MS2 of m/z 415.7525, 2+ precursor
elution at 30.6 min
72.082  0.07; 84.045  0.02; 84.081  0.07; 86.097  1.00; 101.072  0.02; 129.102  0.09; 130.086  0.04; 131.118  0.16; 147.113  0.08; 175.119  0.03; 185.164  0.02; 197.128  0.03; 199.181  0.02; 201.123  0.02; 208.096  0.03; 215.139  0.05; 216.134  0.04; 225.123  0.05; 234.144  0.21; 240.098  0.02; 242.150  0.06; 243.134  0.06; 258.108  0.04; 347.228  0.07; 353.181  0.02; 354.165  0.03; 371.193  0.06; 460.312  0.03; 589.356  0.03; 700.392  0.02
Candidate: LQLELSK - 65%; alternatively other - 35%
Assignments:
- y_1, 147.113
- y_2, 234.144
- y_3, 347.228
- y_5, 589.356
- b_2, 242.150
- y_1-H2O, 129.102
- y_1-NH3, 130.086
- y_2-H2O, 216.134
- y_6-NH3, 700.392
- b_2-NH3, 225.123
- internal LS, 201.123
- internal LE-CO, 215.139
- internal LE, 243.134
- internal QLE-H2O, 353.181
- internal QLE, 371.193
- imm E-H2O, 84.045
- imm K-NH3, 84.081
- imm L/I, 86.097
- imm Q, 101.072

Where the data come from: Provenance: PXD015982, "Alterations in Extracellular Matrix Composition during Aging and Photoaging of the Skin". The sample is from Homo sapiens. Experimental condition: material: skin, hip; extract: cellular fraction (NaCl/CHAPS). The protein sample was treated with trypsin for digestion. MS/MS acquired on LTQ Orbitrap Velos.